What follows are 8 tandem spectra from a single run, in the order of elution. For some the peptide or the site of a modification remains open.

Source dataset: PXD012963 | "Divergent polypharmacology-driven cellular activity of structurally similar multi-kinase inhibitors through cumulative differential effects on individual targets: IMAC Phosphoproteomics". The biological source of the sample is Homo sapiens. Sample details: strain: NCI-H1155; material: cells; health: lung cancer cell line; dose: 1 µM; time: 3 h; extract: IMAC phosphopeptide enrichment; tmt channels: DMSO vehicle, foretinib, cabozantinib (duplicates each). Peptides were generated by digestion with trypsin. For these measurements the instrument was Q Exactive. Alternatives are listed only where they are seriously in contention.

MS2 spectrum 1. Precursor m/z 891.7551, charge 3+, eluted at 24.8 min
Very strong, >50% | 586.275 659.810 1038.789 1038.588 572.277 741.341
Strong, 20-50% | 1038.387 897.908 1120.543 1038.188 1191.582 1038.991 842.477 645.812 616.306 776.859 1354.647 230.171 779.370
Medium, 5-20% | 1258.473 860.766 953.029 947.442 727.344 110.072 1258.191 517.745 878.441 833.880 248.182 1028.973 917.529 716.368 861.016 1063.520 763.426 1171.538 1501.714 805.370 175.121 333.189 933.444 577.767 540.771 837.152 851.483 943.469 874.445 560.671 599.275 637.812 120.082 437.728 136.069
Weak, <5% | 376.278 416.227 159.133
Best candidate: [+229.1629]-TREEEC[+58.0055]HFYAGGQVYPGEASR (high)
Peak annotations: y(1) (175.12); y(3) (333.19); y(6) (616.31); y(7) (779.37); y(8) (878.44); y(10) (1063.52); y(11) (1120.54); y(12) (1191.58); y(13) (1354.65); y(14) (1501.71); b(5) (874.45); b(5)^2+ (437.73); y(6)-NH3 (599.28); b(7)-H2O^2+ (577.77); imm H (110.07); imm F (120.08); cleaved tag (230.17)

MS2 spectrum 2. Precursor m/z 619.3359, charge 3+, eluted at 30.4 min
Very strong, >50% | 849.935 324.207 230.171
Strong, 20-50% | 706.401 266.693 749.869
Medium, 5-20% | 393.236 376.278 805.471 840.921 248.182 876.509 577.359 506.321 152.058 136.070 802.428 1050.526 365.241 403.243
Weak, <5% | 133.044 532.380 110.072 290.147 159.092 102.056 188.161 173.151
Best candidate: [+229.1629]-YLAEVAC[+58.0055]GDDRK[+229.1629] (high)
Peak annotations: y(1) (376.28); y(2) (532.38); y(2)^2+ (266.69); y(3)^2+ (324.21); b(1) (393.24); b(2) (506.32); b(3) (577.36); b(4) (706.40); b(5) (805.47); b(6) (876.51); y(5)-NH3 (802.43); a(1) (365.24); imm E (102.06); cleaved tag (230.17)

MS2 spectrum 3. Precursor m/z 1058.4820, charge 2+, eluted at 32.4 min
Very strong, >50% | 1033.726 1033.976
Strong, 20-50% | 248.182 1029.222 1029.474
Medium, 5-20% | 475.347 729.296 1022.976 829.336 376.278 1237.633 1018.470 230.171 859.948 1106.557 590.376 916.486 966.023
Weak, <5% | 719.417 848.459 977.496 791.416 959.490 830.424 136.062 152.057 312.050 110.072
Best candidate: (+229.16)-AFT(+79.97)NTATAT(+79.97)EEDVK(+229.16) (very low); or (+229.16)-AFTNT(+79.97)ATAT(+79.97)EEDVK(+229.16) (very low); or (+229.16)-AFT(+79.97)NTAT(+79.97)ATEEDVK(+229.16) (very low); or (+229.16)-AFTNTAT(+79.97)AT(+79.97)EEDVK(+229.16) (very low)
The peaks do not settle the modification site.
Peak annotations under the best match: y(1) (376.28); y(2) (475.35); y(3) (590.38); y(4) (719.42); y(5) (848.46); y(6) (1029.47); cleaved tag (230.17)

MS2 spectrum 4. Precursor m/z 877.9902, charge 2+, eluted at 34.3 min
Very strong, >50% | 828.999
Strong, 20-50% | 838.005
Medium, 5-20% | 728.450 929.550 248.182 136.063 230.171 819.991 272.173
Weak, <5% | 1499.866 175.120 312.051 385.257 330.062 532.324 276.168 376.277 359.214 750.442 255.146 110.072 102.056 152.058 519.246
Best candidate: (+229.16)-ESK(+229.16)GS(+79.97)PVFLPR (high); or (+229.16)-ES(+79.97)K(+229.16)GSPVFLPR (very low)
The peaks do not settle the modification site.
Peak annotations under the best match: y(1) (175.12); y(2) (272.17); y(3) (385.26); y(4) (532.32); y(6) (728.45); b(1) (359.21); y(2)-NH3 (255.15); b(5)-H3PO4 (929.55); parent-H3PO4^2+ (829.00); imm E (102.06); cleaved tag (230.17)

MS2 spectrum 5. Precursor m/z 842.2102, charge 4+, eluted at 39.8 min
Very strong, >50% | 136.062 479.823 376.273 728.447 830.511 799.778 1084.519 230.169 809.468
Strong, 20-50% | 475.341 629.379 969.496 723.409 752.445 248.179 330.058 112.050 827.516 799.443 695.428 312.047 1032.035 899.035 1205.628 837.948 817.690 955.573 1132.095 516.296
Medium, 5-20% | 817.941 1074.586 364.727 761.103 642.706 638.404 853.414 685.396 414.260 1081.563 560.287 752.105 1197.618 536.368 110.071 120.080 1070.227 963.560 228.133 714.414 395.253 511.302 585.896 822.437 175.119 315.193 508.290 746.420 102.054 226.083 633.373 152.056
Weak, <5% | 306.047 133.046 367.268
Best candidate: [+229.1629]-GQTLVVQFTVK[+229.1629]HEQNIDC[+58.0055]GGGYVK[+229.1629] (high)
Peak annotations: y(1) (376.27); y(2) (475.34); y(3) (638.40); y(4) (695.43); y(5) (752.45); y(6) (809.47); b(3) (516.30); b(4) (629.38); b(5) (728.45); b(6) (827.52); b(7) (955.57); b(11)^2+ (830.51); b(12)^2+ (899.04); b(13)^2+ (963.56); b(13)^3+ (642.71); b(14)^3+ (685.40); b(15)^3+ (723.41); b(16)^3+ (761.10); b(17)^3+ (799.44); parent-NH3^4+ (837.95); internal-VQ (228.13); imm E (102.05); imm H (110.07); imm F (120.08); cleaved tag (230.17); b(17)^3+ 13C (799.78)

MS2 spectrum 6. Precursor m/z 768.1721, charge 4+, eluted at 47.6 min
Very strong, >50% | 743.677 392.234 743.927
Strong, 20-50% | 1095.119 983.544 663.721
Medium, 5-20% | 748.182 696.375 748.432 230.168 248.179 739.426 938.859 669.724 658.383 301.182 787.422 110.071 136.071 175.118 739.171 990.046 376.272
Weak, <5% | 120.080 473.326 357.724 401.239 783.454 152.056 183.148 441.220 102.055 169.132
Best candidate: (+229.16)-QSRIS(+79.97)PIQK(+229.16)PQGLDPVEILQER (high)
Peak annotations: y(1) (175.12); y(5) (658.38); y(6) (787.42); y(8) (983.54); y(15)^2+ (990.05); y(17)^2+ (1095.12); b(3)^2+ (301.18); b(4)^2+ (357.72); b(5)^2+ (441.22); b(14)^3+ (696.38); b(5)-H3PO4 (783.45); b(5)-H3PO4^2+ (392.23); parent-H3PO4^4+ (743.68); imm E (102.06); cleaved tag (230.17); parent-H3PO4^4+ 13C (743.93)

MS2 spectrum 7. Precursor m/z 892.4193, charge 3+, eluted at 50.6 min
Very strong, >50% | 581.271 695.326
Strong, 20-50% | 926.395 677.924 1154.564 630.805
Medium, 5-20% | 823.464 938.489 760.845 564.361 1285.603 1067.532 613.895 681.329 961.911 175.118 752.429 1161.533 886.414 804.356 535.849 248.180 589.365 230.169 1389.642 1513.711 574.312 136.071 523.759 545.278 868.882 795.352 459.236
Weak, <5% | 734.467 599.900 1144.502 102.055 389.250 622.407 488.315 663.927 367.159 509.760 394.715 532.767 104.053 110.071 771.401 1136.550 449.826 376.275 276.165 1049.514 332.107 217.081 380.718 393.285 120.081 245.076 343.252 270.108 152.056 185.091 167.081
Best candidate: [+229.1629]-IRC[+58.0055]EEEDVEMSEDAYTVLTR (high)
Peak annotations: y(1) (175.12); y(2) (276.17); y(3) (389.25); y(4) (488.32); y(5) (589.37); y(6) (752.43); y(7) (823.46); y(8) (938.49); y(9) (1067.53); y(10) (1154.56); y(11) (1285.60); y(13) (1513.71); b(1) (343.25); y(9)-H2O (1049.51); y(10)-H2O (1136.55); b(4)-H2O (771.40); b(7)-H2O (1144.50); parent-H2O^3+ (886.41); internal-SED (332.11); imm E (102.06); imm M (104.05); cleaved tag (230.17)

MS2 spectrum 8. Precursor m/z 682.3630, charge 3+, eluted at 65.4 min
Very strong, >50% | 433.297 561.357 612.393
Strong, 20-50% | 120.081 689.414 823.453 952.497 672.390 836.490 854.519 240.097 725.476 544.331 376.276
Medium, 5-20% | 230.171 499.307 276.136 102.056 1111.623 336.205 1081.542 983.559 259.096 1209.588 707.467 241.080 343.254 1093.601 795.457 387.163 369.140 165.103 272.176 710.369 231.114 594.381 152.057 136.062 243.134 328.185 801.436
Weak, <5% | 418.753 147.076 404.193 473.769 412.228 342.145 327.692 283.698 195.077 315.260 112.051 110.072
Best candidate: (+229.16)-ISS(+79.97)LLEEQFQQGK(+229.16) (low); or (+229.16)-IS(+79.97)SLLEEQFQQGK(+229.16) (very low)
The peaks do not settle the modification site.
Peak annotations under the best match: y(1) (376.28); y(2) (433.30); y(3) (561.36); y(4) (689.41); y(5) (836.49); b(1) (343.25); b(4) (710.37); b(5) (823.45); b(6) (952.50); b(7) (1081.54); b(8) (1209.59); y(3)-NH3 (544.33); y(4)-NH3 (672.39); b(3)-H3PO4 (499.31); b(4)-H3PO4 (612.39); b(5)-H3PO4 (725.48); b(6)-H3PO4 (854.52); b(7)-H3PO4 (983.56); b(8)-H3PO4 (1111.62); a(1) (315.26); a(5) (795.46); internal-LE (243.13); internal-QF (276.14); internal-QFQ (404.19); imm E (102.06); imm F (120.08); cleaved tag (230.17)